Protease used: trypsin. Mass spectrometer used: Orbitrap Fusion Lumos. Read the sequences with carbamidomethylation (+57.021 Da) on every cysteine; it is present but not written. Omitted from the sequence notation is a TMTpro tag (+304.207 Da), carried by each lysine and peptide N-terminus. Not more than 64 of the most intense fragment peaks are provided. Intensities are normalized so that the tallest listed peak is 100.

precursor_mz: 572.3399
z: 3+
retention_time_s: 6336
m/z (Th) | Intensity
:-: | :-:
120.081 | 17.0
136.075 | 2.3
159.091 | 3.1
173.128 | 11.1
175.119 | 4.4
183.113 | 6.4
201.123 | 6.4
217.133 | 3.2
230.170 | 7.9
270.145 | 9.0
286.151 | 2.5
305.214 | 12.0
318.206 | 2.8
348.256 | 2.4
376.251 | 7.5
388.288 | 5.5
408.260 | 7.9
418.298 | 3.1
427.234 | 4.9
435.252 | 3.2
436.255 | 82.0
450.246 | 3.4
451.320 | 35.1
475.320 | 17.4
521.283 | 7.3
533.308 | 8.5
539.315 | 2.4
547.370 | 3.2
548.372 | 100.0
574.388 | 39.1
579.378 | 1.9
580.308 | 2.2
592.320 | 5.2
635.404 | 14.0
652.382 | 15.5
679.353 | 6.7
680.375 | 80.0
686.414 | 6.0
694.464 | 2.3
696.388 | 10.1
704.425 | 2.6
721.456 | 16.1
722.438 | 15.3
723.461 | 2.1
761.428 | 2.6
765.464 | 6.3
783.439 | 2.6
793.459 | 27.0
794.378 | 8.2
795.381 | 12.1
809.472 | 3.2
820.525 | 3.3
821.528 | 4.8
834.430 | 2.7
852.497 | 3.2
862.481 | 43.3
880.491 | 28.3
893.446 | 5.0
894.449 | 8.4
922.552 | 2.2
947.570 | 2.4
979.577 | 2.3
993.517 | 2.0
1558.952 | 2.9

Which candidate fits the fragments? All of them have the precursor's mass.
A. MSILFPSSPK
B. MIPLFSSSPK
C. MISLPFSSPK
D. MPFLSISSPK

Selected: D, MPFLSISSPK.

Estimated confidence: high
Labelled peaks:
120.081	imm. F
173.128	int(LS-CO)
183.113	int(LS-H2O)
201.123	int(LS)
305.214	tag ion
318.206	y3^2+
408.260	a1
436.255	b1
451.320	y1
533.308	b2
548.372	y2
635.404	y3
652.382	a3
680.375	b3
704.425	y4-H2O
722.438	y4
765.464	a4
793.459	b4
852.497	a5
862.481	b5-H2O
880.491	b5
922.552	y6
Likely co-fragmented peptide: AVVFVVDSAAFQR (3+), giving y1 175.119, y3 450.246, b2 475.320, y4 521.283, b3 574.388, y5 592.320, y6 679.353, b4 721.456, y7 794.378, b5 820.525, y8 893.446